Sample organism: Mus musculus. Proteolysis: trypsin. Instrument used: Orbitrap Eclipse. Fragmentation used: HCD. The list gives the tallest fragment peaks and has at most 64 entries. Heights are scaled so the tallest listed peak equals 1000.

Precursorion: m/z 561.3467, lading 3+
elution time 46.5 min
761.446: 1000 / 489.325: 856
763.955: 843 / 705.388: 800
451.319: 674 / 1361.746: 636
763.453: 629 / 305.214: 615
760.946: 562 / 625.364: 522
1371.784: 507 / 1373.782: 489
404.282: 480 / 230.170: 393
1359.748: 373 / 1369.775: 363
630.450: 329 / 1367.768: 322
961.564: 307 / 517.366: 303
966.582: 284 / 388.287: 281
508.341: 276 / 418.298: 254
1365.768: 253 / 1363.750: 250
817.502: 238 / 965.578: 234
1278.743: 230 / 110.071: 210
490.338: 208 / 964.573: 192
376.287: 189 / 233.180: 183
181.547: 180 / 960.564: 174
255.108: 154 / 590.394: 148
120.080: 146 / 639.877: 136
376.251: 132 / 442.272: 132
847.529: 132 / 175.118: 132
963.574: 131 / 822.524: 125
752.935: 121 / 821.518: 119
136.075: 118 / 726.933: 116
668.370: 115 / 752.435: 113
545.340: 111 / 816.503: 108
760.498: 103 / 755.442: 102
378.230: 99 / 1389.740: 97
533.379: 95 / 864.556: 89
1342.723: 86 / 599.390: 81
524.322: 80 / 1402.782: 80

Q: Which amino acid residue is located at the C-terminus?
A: Lysine, written K.

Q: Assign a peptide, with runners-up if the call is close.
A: (+304.21)-VWDISGLRK(+304.21)
Probability: 0.99

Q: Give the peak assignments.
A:
y1: 451.32
y5: 864.56
y6(2+): 489.33
y8: 1278.74
y8(2+): 639.88
b1: 404.28
b3: 705.39
y2-17: 590.39
y4-17: 760.50
y5-17: 847.53
a1: 376.29
tag ion: 305.21

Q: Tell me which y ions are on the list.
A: y1, y5, y6 and y8.

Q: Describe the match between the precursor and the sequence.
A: Calc. m/z 561.3464, error +0.6 ppm.

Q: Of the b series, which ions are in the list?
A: b1 and b3.